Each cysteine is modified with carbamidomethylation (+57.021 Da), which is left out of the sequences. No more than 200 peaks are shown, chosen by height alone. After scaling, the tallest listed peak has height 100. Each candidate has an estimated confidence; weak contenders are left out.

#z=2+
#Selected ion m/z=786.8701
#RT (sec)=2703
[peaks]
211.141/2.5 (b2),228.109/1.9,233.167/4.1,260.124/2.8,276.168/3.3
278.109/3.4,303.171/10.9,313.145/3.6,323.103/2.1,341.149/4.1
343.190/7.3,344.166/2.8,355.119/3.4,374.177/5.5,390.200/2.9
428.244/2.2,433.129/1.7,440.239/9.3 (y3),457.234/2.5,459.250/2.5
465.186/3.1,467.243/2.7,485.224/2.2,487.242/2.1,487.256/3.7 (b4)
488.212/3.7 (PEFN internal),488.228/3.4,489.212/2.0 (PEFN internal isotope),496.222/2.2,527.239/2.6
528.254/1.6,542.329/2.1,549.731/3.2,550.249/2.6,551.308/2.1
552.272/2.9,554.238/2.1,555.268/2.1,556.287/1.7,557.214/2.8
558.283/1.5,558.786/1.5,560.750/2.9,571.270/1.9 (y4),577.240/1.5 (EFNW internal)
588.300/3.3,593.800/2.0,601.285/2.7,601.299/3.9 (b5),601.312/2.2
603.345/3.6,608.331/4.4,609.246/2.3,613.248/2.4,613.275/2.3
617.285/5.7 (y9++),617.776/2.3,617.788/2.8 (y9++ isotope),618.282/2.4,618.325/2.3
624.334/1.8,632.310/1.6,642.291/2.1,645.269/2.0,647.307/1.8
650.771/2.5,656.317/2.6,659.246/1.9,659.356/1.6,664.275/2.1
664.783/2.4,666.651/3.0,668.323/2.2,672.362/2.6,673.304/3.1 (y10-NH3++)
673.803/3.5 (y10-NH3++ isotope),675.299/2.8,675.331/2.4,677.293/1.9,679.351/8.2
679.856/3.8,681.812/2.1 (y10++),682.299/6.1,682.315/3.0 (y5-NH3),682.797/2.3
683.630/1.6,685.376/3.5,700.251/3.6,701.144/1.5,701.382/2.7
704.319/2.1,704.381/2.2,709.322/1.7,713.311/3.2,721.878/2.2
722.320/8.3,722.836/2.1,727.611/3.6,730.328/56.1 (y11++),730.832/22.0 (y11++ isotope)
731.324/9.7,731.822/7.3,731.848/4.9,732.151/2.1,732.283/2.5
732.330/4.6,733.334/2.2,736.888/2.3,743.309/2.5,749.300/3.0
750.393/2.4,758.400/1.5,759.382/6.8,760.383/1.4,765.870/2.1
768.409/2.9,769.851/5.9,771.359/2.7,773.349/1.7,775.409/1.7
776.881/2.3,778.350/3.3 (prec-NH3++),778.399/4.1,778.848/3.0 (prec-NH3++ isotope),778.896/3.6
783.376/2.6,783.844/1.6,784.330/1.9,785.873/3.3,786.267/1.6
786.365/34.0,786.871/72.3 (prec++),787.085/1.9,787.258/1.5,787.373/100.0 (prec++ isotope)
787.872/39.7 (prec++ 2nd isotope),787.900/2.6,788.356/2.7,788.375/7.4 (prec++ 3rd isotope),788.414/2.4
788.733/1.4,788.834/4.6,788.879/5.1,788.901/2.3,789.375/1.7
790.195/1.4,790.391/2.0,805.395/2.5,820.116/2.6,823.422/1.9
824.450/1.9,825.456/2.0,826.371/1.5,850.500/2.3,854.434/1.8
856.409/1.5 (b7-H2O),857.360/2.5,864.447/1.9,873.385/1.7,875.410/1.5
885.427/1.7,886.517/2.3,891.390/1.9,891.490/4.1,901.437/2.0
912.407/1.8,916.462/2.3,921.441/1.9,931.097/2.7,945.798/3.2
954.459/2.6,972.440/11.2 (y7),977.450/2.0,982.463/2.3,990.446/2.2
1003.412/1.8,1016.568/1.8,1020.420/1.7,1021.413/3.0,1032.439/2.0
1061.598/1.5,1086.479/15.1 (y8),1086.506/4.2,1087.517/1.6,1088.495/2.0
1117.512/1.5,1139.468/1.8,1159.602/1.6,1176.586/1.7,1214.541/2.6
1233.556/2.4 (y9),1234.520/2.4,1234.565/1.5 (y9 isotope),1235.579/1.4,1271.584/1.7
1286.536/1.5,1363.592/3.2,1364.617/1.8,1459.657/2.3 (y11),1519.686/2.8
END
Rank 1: IPEFNWSQMHQR (0.99)
Intensity explained: 44%
Bonds covered: 7 of 11
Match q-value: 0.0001
Species: Homo sapiens
Measured neutral mass: 1571.726 Da

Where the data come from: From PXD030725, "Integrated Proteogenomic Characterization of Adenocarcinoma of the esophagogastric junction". Origin (species): Homo sapiens. Experimental condition: material: esophagogastric junction tissue. Proteolysis: trypsin. Which instrument? autoflex.